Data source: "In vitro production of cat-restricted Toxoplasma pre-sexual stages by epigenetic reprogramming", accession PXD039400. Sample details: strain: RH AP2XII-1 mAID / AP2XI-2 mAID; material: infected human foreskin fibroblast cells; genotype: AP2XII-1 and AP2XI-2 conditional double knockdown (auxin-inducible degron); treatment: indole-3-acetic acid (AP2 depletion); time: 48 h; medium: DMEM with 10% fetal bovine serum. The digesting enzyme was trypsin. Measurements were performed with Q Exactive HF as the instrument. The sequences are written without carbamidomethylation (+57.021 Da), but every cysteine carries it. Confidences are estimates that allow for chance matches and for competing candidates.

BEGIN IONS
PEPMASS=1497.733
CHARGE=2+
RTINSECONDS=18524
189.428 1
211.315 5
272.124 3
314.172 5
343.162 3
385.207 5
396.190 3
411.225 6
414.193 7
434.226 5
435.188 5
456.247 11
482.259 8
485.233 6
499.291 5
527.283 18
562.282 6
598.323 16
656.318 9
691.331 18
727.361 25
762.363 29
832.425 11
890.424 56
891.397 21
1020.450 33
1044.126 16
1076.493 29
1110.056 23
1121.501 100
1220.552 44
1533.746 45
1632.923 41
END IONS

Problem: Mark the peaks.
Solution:
y4	434.226
y5 +Q	562.282
y6 +E	691.331
y7 +A	762.363
y8 +E	891.397
y9 +E	1020.450
y10 +T	1121.501
y11 +V	1220.552
b4	385.207
b5 +A	456.247
b6 +A	527.283
b7 +A	598.323
b8 +E	727.361
b9 +Y	890.424
b11 +AD	1076.493
b16	1533.746
a6	499.291
internal-EAA	272.124
internal-ALE	314.172
internal-EAAA	343.162
internal-AAEY	435.188

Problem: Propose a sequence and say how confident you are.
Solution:
- AALEAAAEYADLTTAAQLVTEEAEQESAK: very strong, 99%

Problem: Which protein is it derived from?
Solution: Glyceraldehyde-3-phosphate dehydrogenase (BN1205_016300, V5BMS8, Toxoplasma gondii), residues 309 to 337.

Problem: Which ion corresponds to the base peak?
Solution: The signal at m/z 1121.501 corresponds to y10, namely the last 10 residues (TEEAEQESAK), charge 1+.

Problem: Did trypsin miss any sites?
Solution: The peptide contains none.